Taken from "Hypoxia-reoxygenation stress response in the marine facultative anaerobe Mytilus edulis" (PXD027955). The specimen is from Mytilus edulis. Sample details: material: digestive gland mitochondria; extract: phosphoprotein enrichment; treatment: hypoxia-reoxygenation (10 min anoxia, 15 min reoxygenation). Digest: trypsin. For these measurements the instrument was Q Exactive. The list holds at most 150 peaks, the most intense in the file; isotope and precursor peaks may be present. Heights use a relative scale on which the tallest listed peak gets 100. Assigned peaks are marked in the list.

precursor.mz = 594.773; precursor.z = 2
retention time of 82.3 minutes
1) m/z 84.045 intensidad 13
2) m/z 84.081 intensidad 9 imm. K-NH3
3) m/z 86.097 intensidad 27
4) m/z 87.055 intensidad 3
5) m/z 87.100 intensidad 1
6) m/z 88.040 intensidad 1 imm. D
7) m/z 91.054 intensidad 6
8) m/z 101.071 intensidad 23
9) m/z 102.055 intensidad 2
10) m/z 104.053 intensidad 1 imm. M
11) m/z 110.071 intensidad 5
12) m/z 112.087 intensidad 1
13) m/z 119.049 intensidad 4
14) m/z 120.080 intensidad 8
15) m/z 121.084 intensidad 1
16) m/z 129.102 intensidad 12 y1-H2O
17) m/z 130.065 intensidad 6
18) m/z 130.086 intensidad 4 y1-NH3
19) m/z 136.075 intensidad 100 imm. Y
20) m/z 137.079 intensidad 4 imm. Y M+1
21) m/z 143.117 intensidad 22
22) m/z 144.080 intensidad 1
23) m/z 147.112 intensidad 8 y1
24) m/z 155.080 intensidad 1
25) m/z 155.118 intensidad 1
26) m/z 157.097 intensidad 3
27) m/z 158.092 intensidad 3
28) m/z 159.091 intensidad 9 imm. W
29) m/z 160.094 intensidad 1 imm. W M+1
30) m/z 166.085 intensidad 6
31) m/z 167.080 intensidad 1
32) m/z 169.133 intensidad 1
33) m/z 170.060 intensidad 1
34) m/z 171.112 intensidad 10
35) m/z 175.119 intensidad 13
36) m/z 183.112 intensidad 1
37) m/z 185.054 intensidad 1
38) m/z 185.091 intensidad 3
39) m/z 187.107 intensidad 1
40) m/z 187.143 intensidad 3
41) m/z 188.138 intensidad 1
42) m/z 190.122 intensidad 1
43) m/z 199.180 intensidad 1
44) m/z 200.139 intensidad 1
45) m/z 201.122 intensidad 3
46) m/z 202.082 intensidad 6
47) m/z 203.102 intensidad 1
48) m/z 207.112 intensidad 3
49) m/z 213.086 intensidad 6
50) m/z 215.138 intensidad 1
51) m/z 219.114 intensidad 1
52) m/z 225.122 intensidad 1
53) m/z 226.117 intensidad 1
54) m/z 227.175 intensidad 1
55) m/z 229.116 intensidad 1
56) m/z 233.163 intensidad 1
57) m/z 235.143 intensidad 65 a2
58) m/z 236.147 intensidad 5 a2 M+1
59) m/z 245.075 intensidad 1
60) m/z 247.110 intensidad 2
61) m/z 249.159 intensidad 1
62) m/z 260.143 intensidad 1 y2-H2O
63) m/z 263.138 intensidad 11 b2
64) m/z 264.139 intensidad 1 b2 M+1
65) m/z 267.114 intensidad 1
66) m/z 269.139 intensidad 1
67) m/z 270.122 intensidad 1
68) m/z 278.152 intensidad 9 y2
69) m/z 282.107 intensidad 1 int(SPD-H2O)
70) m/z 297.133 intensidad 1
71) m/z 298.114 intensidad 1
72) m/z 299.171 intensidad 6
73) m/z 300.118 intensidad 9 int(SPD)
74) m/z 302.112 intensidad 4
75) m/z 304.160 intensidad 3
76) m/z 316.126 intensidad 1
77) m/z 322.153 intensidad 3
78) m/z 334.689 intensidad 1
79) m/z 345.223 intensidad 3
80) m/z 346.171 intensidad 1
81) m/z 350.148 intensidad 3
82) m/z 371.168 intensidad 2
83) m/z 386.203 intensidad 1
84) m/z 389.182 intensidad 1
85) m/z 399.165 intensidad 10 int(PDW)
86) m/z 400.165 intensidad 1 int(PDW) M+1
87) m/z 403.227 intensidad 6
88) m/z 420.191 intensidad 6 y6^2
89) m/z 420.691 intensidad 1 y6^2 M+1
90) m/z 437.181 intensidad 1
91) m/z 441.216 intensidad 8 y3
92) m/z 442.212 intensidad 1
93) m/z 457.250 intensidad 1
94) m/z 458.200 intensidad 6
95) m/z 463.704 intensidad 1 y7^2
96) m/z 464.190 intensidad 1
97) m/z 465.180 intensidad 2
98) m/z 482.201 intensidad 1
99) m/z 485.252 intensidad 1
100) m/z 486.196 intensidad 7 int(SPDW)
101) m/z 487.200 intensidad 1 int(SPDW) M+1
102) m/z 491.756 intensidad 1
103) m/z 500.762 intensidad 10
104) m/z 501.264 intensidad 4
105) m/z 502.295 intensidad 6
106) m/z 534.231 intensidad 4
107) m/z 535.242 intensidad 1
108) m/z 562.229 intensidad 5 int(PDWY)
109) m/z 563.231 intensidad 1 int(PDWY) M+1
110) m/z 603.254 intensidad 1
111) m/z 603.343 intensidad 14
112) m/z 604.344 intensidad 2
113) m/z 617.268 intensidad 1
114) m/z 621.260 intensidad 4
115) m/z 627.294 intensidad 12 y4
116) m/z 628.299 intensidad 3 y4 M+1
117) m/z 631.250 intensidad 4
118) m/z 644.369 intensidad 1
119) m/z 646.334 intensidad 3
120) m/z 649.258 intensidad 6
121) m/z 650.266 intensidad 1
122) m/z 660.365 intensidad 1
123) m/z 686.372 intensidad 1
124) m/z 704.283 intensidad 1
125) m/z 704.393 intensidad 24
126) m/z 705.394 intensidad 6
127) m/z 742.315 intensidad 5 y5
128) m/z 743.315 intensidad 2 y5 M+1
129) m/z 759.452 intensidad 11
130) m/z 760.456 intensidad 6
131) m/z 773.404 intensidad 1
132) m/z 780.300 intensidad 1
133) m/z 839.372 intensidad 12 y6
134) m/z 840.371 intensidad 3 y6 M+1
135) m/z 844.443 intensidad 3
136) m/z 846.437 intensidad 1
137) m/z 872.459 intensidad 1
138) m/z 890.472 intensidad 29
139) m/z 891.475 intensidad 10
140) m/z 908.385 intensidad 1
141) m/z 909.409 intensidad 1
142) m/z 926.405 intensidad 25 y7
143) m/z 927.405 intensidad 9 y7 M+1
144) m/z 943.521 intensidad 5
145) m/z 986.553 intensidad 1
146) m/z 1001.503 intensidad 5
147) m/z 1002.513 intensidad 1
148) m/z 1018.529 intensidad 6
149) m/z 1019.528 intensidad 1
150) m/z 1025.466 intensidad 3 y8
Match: YVSPDWYMK
How sure: 0.99
Mods: none; Chemical formula: C57H77N11O15S; Intensity explained: 46%; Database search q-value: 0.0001; From protein: Alpha/beta hydrolase fold-3 domain-containing protein (MEDL_12315, A0A8S3QRD0); Position in protein: 319-327; Species: Mytilus edulis; Stretches of unproven order: none
Apparently also in the isolation window: GLQWTTVVER, 2+, precursor 594.82. Ions: b2 171.112, y1 175.119, b3 299.171, y2 304.160, y3 403.227, b4 485.252, y4 502.295, y5 603.343, y6 704.393, y7 890.472, y8 1018.529